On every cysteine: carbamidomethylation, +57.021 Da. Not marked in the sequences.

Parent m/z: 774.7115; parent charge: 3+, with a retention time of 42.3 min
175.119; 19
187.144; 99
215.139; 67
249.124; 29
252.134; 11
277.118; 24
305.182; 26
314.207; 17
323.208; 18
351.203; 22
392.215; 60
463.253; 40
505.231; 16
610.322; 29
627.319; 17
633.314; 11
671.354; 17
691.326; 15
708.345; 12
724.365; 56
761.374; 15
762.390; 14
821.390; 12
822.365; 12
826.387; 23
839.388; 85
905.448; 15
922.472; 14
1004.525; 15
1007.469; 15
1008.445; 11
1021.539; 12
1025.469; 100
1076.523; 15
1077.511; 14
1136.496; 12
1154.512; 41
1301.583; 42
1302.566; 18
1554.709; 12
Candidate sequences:
#1 TIVWNGPPGVFEWDNFASGTK, 0.99
Mods: none; Monoisotopic mass: 2321.1117 Da; Precursor error: +0.4 ppm; Share of listed intensity explained: 83%; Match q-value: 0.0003; From protein: Phosphoglycerate kinase (M513_03055, A0A085MFD5); Position in protein: 331-351; Organism: Trichuris suis; Neutral mass: 2321.113 Da; Stretches of unproven order: T1-I2, W4-G6, P8-G9, G19-K21
Assigned peaks: 1025.47 is y9 | 187.14 is a2 | 839.39 is y8 | 215.14 is b2 | 392.22 is y4 | 724.37 is y7 | 1301.58 is y11 | 1154.51 is y10 | 463.25 is y5 | 610.32 is y6 | 249.12 is FE-CO internal | 305.18 is y3 | 277.12 is FE internal | 826.39 is y15^2+ | 351.20 is PPGV internal | 314.21 is b3 | 671.35 is b6 | 1004.53 is b10-NH3 | 905.45 is b9-NH3 | 1007.47 is y9-H2O | 922.47 is b9 | 821.39 is y8-H2O | 1021.54 is b10 | 822.37 is y8-NH3 | 1554.71 is y14 | 1136.50 is y10-H2O | 252.13 is GPP internal | 1008.45 is y9-NH3

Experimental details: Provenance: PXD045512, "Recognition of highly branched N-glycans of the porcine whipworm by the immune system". The sample comes from Trichuris suis. The protein sample was treated with trypsin for digestion. The instrument was Q Exactive.